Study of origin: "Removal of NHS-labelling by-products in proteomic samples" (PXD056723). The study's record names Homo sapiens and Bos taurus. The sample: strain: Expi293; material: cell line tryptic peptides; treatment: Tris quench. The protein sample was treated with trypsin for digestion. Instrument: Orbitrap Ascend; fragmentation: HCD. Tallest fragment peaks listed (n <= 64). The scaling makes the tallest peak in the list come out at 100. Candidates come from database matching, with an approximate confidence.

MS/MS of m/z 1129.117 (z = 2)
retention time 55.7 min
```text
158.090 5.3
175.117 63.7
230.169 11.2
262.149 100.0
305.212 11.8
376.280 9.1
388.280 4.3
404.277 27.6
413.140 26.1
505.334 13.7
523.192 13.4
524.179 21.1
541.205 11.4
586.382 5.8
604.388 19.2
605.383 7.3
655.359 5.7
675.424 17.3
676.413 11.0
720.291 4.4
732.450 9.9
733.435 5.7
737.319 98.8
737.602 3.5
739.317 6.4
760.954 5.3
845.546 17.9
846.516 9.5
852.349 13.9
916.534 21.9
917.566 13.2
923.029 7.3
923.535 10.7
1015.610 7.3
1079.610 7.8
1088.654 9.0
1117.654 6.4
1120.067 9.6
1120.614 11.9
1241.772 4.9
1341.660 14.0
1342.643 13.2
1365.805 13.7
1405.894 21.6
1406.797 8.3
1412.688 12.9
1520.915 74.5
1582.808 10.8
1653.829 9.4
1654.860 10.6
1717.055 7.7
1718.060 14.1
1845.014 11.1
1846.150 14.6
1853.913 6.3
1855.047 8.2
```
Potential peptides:
  [+304.2071]-VTVAGLAGK[+304.2071]DPVQC[+47.9847]SR	high
Modifications: a TMTpro tag on the N-terminus, a TMTpro tag on K9 and trioxidation on C14
Chemical formula: C83[13C]14H167N23[15N]4O31S
Theoretical neutral mass: 2256.2393 Da
Backbone bonds with an ion: 13 of 15
Measured neutral mass: 2256.219 Da
Fragment assignments: 262.149 is y2+ | 737.319 is y6+ | 1520.915 is b10+ | 175.117 is y1+ | 404.277 is b1+ | 413.140 is y3+ | 1405.894 is b9+ | 524.179 is y4-NH3+ | 604.388 is b3+ | 845.546 is b6+ | 675.424 is b4+ | 1718.060 is b12+ isotope | 1341.660 is y9+ | 852.349 is y7+ | 505.334 is b2+ | 523.192 is y4-H2O+ | 1412.688 is y10+ | 1120.614 is precursor-NH3++ | 305.212 is whole tag | 541.205 is y4+ | 1582.808 is y12+ | 732.450 is b5+ | 1653.829 is y13+ | 376.280 is a1+ | 1717.055 is b12+ | 586.382 is b3-H2O+ | 760.954 is b10++ | 158.090 is y1-NH3+ | 720.291 is y6-NH3+